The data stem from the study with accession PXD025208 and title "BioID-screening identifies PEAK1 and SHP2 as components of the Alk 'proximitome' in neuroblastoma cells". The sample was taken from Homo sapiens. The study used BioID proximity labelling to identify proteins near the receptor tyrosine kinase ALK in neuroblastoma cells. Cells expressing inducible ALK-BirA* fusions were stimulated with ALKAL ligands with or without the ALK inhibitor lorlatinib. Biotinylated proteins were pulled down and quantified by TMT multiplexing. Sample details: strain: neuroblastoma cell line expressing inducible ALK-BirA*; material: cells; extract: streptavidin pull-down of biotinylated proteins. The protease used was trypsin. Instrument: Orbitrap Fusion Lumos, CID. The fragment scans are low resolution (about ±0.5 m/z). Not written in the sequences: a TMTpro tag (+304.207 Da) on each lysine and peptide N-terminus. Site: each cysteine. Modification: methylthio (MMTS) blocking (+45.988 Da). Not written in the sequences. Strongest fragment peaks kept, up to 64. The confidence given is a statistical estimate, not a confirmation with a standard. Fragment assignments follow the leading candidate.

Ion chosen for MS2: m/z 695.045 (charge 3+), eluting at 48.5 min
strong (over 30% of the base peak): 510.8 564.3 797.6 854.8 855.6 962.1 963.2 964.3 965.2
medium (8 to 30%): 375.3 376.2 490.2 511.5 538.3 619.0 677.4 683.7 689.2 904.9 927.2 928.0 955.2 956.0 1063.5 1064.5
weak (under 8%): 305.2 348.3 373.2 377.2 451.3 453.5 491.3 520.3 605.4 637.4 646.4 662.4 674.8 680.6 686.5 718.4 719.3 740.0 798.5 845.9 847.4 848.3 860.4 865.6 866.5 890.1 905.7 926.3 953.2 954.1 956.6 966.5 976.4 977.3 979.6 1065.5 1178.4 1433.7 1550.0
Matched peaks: 348.3 [a1], 375.3 [y3], 376.2 [b1], 377.2 [b1 isotope], 453.5 [b3 2+], 490.2 [y4], 491.3 [y4 isotope], 510.8 [b4 2+], 605.4 [y5], 619.0 [b6 2+], 683.7 [b7 2+], 689.2 [precursor-H2O 3+], 718.4 [y6], 740.0 [b8 2+], 797.6 [b9 2+], 847.4 [y7], 848.3 [y7 isotope], 854.8 [y12 2+ or b10 2+], 904.9 [b11 2+], 955.2 [b12 2+], 976.4 [y8], 1063.5 [y9], 1064.5 [y9 isotope], 1178.4 [y10]
Putative peptide: APKDSEEIDDVTR
Confidence: near certain, 99%
Modified residues: only the fixed ones
Intensity explained: 40%
Cleavages seen: 11 of 12
Protein match: RNA-binding motif protein, X-linked 2 (RBMX2, Q9Y388)
Residues whose order the peaks leave open: P2-K3